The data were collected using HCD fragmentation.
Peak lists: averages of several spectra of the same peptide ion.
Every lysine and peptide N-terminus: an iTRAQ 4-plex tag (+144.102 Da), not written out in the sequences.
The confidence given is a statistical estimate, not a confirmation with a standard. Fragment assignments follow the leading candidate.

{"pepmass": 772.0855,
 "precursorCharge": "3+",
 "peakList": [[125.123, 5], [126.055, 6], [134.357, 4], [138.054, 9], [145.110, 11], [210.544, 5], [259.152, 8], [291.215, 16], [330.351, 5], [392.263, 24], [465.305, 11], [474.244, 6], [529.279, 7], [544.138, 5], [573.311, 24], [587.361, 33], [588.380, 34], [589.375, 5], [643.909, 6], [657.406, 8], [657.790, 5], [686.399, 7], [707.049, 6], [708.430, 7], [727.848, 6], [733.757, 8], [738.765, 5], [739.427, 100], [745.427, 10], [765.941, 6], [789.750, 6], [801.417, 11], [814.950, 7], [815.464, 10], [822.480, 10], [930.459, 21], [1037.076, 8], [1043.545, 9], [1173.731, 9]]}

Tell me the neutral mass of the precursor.
That works out to 2313.235 Da: (m/z − 1.00728) × 3.

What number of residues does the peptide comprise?
It contains 16 residues.

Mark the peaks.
[(291.215, "y1+"), (392.263, "y2+"), (588.380, "y4+"), (814.950, "y11++"), (259.152, "b1+"), (474.244, "b3+"), (573.311, "b4+"), (686.399, "b5+"), (801.417, "b6+"), (930.459, "b7+"), (1043.545, "b8+"), (657.406, "y5-H3PO4+"), (465.305, "y6-H3PO4++"), (1173.731, "y8-H3PO4+"), (587.361, "y8-H3PO4++"), (643.909, "y9-H3PO4++"), (708.430, "y10-H3PO4++"), (765.941, "y11-H3PO4++"), (822.480, "y12-H3PO4++"), (739.427, "prec-H3PO4+++"), (145.110, "tag ion"), (589.375, "y4+ iso1"), (815.464, "y11++ iso1")]

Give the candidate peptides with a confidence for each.
NNTVIDELPFKS(ph)PVTK
Est. probability: 99%

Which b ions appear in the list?
b1, b3, b4, b5, b6, b7 and b8.

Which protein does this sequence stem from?
GRB2-associated-binding protein 2 (Gab2, Q9Z1S8), residues 521 to 536.